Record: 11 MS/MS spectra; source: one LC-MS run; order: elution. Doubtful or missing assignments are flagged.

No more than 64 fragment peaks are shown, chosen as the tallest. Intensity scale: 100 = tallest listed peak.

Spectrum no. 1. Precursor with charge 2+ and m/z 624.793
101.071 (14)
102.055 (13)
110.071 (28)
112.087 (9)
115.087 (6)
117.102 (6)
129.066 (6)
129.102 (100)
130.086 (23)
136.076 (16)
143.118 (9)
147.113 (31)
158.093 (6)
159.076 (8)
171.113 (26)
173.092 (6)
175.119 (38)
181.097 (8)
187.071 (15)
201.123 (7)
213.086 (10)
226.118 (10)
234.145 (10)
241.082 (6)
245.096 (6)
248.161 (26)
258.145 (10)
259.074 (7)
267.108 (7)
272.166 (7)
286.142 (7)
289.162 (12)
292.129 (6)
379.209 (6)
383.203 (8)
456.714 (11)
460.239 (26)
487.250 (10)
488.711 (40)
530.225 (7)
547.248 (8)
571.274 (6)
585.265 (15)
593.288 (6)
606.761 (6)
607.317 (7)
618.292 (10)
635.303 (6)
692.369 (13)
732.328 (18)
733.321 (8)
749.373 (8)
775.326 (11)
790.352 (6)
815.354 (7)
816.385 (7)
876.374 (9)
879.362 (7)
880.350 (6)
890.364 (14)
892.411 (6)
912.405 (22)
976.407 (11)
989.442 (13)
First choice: KMVN(deam)DAEPDTK - 95%
PTMs: deamidation on N4 | Elemental formula: C51H85N13O21S | Theoretical neutral mass: 1247.5704 Da | Intensity explained: 31% | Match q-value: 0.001 | Observed mass: 1247.571 Da | Stretches of unproven order: K1-M2, N4-E7, P8-D9
Assigned peaks:
147.113	y1+ +K
248.161	y2+ +T
460.239	y4+ +PD
890.364	y8+
989.442	y9+ +V
129.102	y1-H2O+
130.086	y1-NH3+
571.274	y5-H2O+
286.142	y5-H2O++
102.055	Imm-E

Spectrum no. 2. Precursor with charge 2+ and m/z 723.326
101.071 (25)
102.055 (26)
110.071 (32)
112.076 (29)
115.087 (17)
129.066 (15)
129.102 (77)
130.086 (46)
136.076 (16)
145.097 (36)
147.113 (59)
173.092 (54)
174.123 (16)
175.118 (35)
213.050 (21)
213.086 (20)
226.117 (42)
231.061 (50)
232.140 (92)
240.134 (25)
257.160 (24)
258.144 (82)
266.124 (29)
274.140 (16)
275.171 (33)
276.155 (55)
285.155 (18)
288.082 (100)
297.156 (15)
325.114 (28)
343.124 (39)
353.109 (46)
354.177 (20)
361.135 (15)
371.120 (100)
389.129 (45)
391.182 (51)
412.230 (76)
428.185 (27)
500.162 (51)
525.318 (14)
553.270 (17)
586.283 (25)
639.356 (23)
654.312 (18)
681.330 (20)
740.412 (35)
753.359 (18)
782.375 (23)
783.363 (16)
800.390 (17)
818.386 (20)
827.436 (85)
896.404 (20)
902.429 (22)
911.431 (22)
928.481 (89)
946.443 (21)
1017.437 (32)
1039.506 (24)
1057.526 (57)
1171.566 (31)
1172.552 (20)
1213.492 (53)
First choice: (fo)-SDGTETSTNLHQK - 90%
PTMs: formylation on the N-terminus | Elemental formula: C57H92N18O26 | Theoretical neutral mass: 1444.6430 Da | Intensity explained: 51% | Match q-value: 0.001 | Observed mass: 1444.637 Da | Stretches of unproven order: S1-D2, S7-T8
Assigned peaks:
147.113	y1+ +K
275.171	y2+ +Q
412.230	y3+ +H
525.318	y4+ +L
639.356	y5+ +N
827.436	y7+ +ST
928.481	y8+ +T
1057.526	y9+ +E
231.061	b2+ +(fo)-SD
288.082	b3+ +G
389.129	b4+ +T
129.102	y1-H2O+
130.086	y1-NH3+
257.160	y2-H2O+
258.144	y2-NH3+
1039.506	y9-H2O+
213.050	b2-H2O+
371.120	b4-H2O+
500.162	b5-H2O+
361.135	a4+
266.124	int HQ
101.071	Imm-Q
102.055	Imm-E
110.071	Imm-H

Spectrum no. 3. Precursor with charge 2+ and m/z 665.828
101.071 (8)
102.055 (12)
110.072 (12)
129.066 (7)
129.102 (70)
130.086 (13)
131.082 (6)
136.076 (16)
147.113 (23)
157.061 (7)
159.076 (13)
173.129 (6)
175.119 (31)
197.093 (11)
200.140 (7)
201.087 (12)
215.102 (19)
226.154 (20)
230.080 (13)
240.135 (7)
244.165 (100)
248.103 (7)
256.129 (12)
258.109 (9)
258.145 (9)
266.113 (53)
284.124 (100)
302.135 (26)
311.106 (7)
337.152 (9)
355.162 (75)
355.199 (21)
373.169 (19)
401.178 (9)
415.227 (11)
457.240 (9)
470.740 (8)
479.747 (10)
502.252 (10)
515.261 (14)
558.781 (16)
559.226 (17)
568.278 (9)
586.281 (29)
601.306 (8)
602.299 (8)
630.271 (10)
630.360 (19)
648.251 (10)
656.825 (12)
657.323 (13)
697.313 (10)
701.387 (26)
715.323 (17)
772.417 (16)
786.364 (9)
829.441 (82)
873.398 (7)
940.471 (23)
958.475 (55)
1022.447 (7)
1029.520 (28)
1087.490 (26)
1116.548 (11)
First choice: (fo)-VSSAEGAAKEEPK - 90%
PTMs: formylation on the N-terminus | Elemental formula: C55H91N15O23 | Theoretical neutral mass: 1329.6412 Da | Intensity explained: 76% | Observed mass: 1329.641 Da | Stretches of unproven order: A8-K9
Assigned peaks:
147.113	y1+ +K
244.165	y2+ +P
502.252	y4+ +EE
701.387	y6+ +AK
772.417	y7+ +A
829.441	y8+ +G
415.227	y8++
958.475	y9+ +E
479.747	y9++
1029.520	y10+ +A
515.261	y10++
1116.548	y11+ +S
558.781	y11++
602.299	y12++ +S
215.102	b2+ +(fo)-VS
302.135	b3+ +S
373.169	b4+ +A
559.226	b6+ +EG
630.271	b7+ +A
1087.490	b11+
129.102	y1-H2O+
130.086	y1-NH3+
226.154	y2-H2O+
355.199	y3-H2O+
940.471	y9-H2O+
470.740	y9-H2O++
197.093	b2-H2O+
284.124	b3-H2O+
355.162	b4-H2O+
656.825	parent-H2O++
657.323	parent-NH3++
101.071	int GA-CO
129.066	int GA
131.082	int SA-CO
159.076	int SA
200.140	int AK
201.087	int AE
240.135	int KE-H2O
258.109	int AEG
258.145	int KE
102.055	Imm-E

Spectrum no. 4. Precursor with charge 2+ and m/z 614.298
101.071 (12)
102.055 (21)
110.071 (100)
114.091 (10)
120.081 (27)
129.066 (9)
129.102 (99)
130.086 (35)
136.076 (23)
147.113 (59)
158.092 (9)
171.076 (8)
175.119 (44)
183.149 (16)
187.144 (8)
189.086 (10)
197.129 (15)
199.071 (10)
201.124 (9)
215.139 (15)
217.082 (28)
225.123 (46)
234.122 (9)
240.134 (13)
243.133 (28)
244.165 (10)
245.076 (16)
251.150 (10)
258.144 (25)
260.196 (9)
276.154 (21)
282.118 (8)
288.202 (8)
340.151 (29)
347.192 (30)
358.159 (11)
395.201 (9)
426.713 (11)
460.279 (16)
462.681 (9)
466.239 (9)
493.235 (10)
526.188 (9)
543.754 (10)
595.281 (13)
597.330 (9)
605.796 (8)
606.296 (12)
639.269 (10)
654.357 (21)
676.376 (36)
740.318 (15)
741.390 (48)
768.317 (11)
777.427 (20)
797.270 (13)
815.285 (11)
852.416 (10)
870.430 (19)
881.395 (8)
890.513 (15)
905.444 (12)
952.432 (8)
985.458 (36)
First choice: (fo)-ITDESGHLAEK - 90%
PTMs: formylation on the N-terminus | Elemental formula: C51H82N14O21 | Theoretical neutral mass: 1226.5779 Da | Intensity explained: 68% | Observed mass: 1226.581 Da | Stretches of unproven order: none
Assigned peaks:
147.113	y1+ +K
276.154	y2+ +E
347.192	y3+ +A
460.279	y4+ +L
597.330	y5+ +H
654.357	y6+ +G
741.390	y7+ +S
870.430	y8+ +E
985.458	y9+ +D
493.235	y9++
543.754	y10++ +T
243.133	b2+ +(fo)-IT
358.159	b3+ +D
768.317	b7+
881.395	b8+ +L
952.432	b9+ +A
129.102	y1-H2O+
130.086	y1-NH3+
258.144	y2-H2O+
852.416	y8-H2O+
426.713	y8-H2O++
225.123	b2-H2O+
340.151	b3-H2O+
114.091	a1+
215.139	a2+
740.318	a7+
189.086	int TD-CO
199.071	int TD-H2O
217.082	int TD
245.076	int DE
251.150	int HL
282.118	int SGH
395.201	int SGHL
102.055	Imm-E
110.071	Imm-H

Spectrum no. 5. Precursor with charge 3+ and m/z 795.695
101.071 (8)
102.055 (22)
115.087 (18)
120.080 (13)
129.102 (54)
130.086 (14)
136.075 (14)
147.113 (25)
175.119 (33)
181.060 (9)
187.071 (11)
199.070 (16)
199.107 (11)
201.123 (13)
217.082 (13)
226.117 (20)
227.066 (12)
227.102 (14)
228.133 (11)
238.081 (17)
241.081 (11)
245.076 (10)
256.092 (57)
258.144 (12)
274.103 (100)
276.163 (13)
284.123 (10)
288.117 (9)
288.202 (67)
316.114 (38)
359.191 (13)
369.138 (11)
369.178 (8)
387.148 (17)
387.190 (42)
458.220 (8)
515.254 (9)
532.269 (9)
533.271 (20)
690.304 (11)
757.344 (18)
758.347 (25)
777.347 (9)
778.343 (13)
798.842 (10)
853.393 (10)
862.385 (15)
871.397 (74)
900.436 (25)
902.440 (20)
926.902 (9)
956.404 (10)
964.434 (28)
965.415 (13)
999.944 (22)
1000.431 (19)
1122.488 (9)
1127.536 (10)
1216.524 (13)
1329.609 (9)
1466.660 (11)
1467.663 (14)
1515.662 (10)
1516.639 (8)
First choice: (fo)-TSGLAGEPEGELSKEDHENTEK - 85%
PTMs: formylation on the N-terminus | Elemental formula: C97H153N27O43 | Theoretical neutral mass: 2384.0616 Da | Intensity explained: 59% | Observed mass: 2384.063 Da | Stretches of unproven order: T1-S2, P8-E9, G10-E11, S13-D16, H17-E21
Assigned peaks:
147.113	y1+ +K
757.344	y6+
1216.524	y10+
1329.609	y11+ +L
758.347	y13++ +GE
871.397	y15++ +PE
964.434	y17++ +GE
999.944	y18++ +A
217.082	b2+ +(fo)-TS
274.103	b3+ +G
387.190	b4+ +L
458.220	b5+ +A
515.254	b6+ +G
129.102	y1-H2O+
130.086	y1-NH3+
258.144	y2-H2O+
359.191	y3-H2O+
862.385	y15-H2O++
926.902	y16-H2O++
199.070	b2-H2O+
256.092	b3-H2O+
369.178	b4-H2O+
102.055	a1+
187.071	int GE
199.107	int EP-CO
201.123	int LS
227.066	int ED-H2O
227.102	int EP
245.076	int ED
284.123	int GEP
316.114	int EGE

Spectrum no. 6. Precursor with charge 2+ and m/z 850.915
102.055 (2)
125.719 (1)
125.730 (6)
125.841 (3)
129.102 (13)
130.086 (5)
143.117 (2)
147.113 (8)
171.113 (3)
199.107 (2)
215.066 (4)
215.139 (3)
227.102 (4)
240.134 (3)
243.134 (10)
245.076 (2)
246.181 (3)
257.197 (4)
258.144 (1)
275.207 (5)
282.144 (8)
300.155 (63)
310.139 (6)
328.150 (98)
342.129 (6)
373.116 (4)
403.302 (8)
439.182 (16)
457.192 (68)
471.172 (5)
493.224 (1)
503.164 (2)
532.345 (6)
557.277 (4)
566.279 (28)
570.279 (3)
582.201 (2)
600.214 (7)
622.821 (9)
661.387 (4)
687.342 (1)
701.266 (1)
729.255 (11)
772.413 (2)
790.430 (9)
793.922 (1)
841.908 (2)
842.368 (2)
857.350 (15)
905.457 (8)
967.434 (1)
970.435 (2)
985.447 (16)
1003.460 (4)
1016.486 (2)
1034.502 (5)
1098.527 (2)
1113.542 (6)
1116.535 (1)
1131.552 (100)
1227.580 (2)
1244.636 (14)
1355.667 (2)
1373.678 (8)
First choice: (fo)-EGLELPEDEEEKKK - 85%
PTMs: formylation on the N-terminus | Elemental formula: C72H117N17O30 | Theoretical neutral mass: 1699.8152 Da | Intensity explained: 88% | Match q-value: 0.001 | Observed mass: 1699.815 Da | Stretches of unproven order: E1-G2
Assigned peaks:
147.113	y1+ +K
275.207	y2+ +K
403.302	y3+ +K
532.345	y4+ +E
661.387	y5+ +E
790.430	y6+ +E
905.457	y7+ +D
1034.502	y8+ +E
1131.552	y9+ +P
566.279	y9++
1244.636	y10+ +L
622.821	y10++
1373.678	y11+ +E
687.342	y11++
215.066	b2+ +(fo)-EG
328.150	b3+ +L
457.192	b4+ +E
570.279	b5+ +L
129.102	y1-H2O+
130.086	y1-NH3+
257.197	y2-H2O+
772.413	y6-H2O+
1016.486	y8-H2O+
1113.542	y9-H2O+
557.277	y9-H2O++
1355.667	y11-H2O+
310.139	b3-H2O+
439.182	b4-H2O+
300.155	a3+
841.908	parent-H2O++
143.117	int GL-CO
171.113	int GL
199.107	int PE-CO
215.139	int LE-CO
227.102	int PE
240.134	int EK-H2O
243.134	int LE
245.076	int ED
258.144	int EK
342.129	int PED
471.172	int PEDE
503.164	int EDEE
600.214	int PEDEE
729.255	int PEDEEE
102.055	Imm-E

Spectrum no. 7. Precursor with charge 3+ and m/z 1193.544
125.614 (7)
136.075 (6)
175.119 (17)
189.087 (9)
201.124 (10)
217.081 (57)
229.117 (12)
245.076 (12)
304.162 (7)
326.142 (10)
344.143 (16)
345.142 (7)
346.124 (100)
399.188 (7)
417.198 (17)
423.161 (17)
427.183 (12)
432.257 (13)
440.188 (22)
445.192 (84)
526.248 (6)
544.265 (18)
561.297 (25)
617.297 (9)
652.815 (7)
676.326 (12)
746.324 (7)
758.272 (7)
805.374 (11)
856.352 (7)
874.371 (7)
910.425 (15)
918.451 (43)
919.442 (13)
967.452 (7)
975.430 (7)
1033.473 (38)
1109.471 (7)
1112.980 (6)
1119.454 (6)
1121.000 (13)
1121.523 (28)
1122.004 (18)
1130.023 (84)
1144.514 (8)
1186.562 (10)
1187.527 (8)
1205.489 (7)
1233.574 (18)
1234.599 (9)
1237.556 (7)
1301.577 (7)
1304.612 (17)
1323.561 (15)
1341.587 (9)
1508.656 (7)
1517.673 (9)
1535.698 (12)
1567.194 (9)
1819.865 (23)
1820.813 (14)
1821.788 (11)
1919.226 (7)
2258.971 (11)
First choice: TDEVVSDQTDDIPGGNNPSTTEATVDLEDEKER picked at isotope +2 - 99%
PTMs: none | Elemental formula: C144H230N40O66 | Theoretical neutral mass: 3575.5871 Da | Intensity explained: 79% | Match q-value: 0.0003 | Observed mass: 3577.610 Da (M+2 peak) | Stretches of unproven order: T1-D2, S6-D7, P13-N16, P18-E22, T24-V25
Assigned peaks:
175.119	y1+ +R
304.162	y2+ +E
432.257	y3+ +K
561.297	y4+ +E
676.326	y5+ +D
805.374	y6+ +E
918.451	y7+ +L
1033.473	y8+ +D
1233.574	y10+ +TV
617.297	y10++
1304.612	y11+ +A
652.815	y11++
1819.865	y16+
910.425	y16++
967.452	y17++ +N
1130.023	y21++
1186.562	y22++ +I
1301.577	y24++ +DD
217.081	b2+ +TD
346.124	b3+ +E
445.192	b4+ +V
544.265	b5+ +V
746.324	b7+ +SD
874.371	b8+ +Q
975.430	b9+ +T
1205.489	b11+ +DD
1517.673	y13-NH3+
1121.000	y21-H2O++
1121.523	y21-NH3++
1508.656	y28-NH3++
427.183	b4-H2O+
526.248	b5-H2O+
856.352	b8-H2O+
189.087	a2+
417.198	a4+
201.124	int TV
229.117	int EV
245.076	int DE
344.143	int DEV
345.142	int DQT
440.188	int PGGNN

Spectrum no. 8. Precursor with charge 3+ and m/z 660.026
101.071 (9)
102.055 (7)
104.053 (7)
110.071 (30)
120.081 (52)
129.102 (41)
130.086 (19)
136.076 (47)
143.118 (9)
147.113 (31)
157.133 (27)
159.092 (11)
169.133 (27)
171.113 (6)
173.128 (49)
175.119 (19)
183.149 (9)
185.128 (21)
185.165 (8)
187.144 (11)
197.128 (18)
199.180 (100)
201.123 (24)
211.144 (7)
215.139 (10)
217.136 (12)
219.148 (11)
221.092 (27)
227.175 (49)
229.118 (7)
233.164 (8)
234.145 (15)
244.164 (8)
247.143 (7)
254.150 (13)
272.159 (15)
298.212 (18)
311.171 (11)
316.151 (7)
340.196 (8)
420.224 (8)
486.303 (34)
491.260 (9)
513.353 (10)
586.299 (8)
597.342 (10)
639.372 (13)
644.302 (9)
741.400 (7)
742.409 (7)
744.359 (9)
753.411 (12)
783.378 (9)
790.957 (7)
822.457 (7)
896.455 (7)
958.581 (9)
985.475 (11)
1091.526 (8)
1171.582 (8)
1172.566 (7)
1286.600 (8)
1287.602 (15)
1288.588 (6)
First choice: YGLPVNFQAM(ox)LLQPNKK picked at isotope +1 - 35%
Observed mass: 1977.056 Da (M+1 peak)
Assigned peaks:
147.113	y1+ +K
486.303	y4+ +PNK
822.457	y14++
221.092	b2+ +YG
129.102	y1-H2O+
130.086	y1-NH3+
597.342	y5-NH3+
311.171	int PVN
340.196	int PNK
586.299	int PVNFQ
101.071	Imm-Q
104.053	Imm-M
120.081	Imm-F
136.076	Imm-Y

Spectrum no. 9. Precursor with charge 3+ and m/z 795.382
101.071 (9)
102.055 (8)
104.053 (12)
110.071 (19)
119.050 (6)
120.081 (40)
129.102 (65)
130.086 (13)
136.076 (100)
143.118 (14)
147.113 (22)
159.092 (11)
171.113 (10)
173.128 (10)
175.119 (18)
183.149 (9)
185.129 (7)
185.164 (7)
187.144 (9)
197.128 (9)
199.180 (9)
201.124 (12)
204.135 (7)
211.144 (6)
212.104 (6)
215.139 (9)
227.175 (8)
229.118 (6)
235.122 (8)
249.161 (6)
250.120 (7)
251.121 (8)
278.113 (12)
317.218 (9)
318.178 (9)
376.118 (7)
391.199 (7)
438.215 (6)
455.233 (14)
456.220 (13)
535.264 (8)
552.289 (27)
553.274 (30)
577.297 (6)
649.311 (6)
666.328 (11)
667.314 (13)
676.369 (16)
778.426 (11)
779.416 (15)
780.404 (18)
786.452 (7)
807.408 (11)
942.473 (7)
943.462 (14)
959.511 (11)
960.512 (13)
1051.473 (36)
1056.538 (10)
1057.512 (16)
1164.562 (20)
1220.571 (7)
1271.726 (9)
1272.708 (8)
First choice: KVFSDVMEDLYNYINPHN(deam)GK - 45% or KVFSDVMEDLYNYIN(deam)PHNGK - 30% or KVFSDVMEDLYN(deam)YINPHNGK - 15%
The fragments leave the site open.
Observed mass: 2383.124 Da
Assigned peaks (first sequence):
147.113	y1+ +K
204.135	y2+ +G
456.220	y4+ +HN(deam)
553.274	y5+ +P
667.314	y6+ +N
780.404	y7+ +I
943.462	y8+ +Y
1057.512	y9+ +N
1220.571	y10+ +Y
577.297	b5+
676.369	b6+ +V
807.408	b7+ +M
1051.473	b9+ +ED
1164.562	b10+ +L
129.102	y1-H2O+
130.086	y1-NH3+
211.144	b2-NH3+
779.416	a7+
201.124	int DL-CO
212.104	int NP
229.118	int DL
235.122	int PH
250.120	int YN-CO
278.113	int YN
376.118	int MED
391.199	int LYN
102.055	Imm-E
104.053	Imm-M
110.071	Imm-H
120.081	Imm-F
136.076	Imm-Y

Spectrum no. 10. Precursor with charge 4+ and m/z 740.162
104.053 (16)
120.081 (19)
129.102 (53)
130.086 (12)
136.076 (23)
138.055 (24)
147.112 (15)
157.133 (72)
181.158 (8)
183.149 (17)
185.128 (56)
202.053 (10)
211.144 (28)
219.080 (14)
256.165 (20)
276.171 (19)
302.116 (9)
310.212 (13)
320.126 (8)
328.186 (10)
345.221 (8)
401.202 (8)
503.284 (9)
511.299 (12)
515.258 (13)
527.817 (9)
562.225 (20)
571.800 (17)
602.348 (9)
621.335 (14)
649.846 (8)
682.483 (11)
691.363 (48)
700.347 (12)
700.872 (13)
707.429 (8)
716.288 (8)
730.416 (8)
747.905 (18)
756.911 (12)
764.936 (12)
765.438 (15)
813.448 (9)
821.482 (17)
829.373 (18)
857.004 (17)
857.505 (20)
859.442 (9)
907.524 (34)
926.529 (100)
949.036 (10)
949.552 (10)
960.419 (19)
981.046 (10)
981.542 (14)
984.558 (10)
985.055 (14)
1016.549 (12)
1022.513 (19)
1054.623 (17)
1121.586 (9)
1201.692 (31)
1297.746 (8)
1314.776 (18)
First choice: DALENHLHVIVGTLIPLVYEQVEVQK picked at isotope +1 - 99%
PTMs: none | Elemental formula: C135H218N34O40 | Theoretical neutral mass: 2955.6070 Da | Intensity explained: 28% | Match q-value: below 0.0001 | Observed mass: 2956.619 Da (M+1 peak) | Stretches of unproven order: D1-V9, T13-L14, P16-L17, E20-Q21, E23-Q25
Assigned peaks:
147.112	y1+ +K
503.284	y4+ +EVQ
602.348	y5+ +V
859.442	y7+ +EQ
1022.513	y8+ +Y
1121.586	y9+ +V
515.258	b9++
571.800	b10++ +I
621.335	b11++ +V
649.846	b12++ +G
756.911	b14++ +TL
813.448	b15++ +I
129.102	y1-H2O+
130.086	y1-NH3+
691.363	b13-H2O++
747.905	b14-H2O++
310.212	int PLV
328.186	int VEV
136.076	Imm-Y

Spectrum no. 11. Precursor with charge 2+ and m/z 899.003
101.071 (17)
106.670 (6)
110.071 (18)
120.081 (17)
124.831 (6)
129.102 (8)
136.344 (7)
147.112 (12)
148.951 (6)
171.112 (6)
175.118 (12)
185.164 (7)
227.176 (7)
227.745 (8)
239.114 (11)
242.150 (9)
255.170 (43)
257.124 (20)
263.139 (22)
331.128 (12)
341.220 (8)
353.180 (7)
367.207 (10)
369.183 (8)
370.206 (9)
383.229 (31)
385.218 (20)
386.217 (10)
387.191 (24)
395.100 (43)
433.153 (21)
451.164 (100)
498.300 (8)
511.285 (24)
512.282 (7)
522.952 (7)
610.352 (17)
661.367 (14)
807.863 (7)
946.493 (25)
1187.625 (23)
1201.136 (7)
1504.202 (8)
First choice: (fo)-IIQQVLQGLDYLHTK - 85%
PTMs: formylation on the N-terminus | Elemental formula: C82H133N21O24 | Theoretical neutral mass: 1795.9832 Da | Intensity explained: 43% | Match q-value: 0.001 | Observed mass: 1795.991 Da | Stretches of unproven order: I1-I2, L6-Q7, G8-D10, H13-T14
Assigned peaks:
147.112	y1+ +K
385.218	y3+ +HT
498.300	y4+ +L
661.367	y5+ +Y
946.493	y8+ +GLD
1187.625	y10+ +LQ
255.170	b2+ +(fo)-II
383.229	b3+ +Q
511.285	b4+ +Q
610.352	b5+ +V
129.102	y1-H2O+
367.207	y3-H2O+
227.176	a2+
341.220	int QVL
370.206	int IQQ
101.071	Imm-Q
110.071	Imm-H

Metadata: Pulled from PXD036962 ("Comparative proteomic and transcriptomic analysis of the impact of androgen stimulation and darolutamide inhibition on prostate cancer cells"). Origin (species): Homo sapiens. Sample conditions: strain: VCaP; material: prostate cancer cell line. The protease here was trypsin. Mass spectrometer: Q Exactive Plus. Fragmentation method: HCD.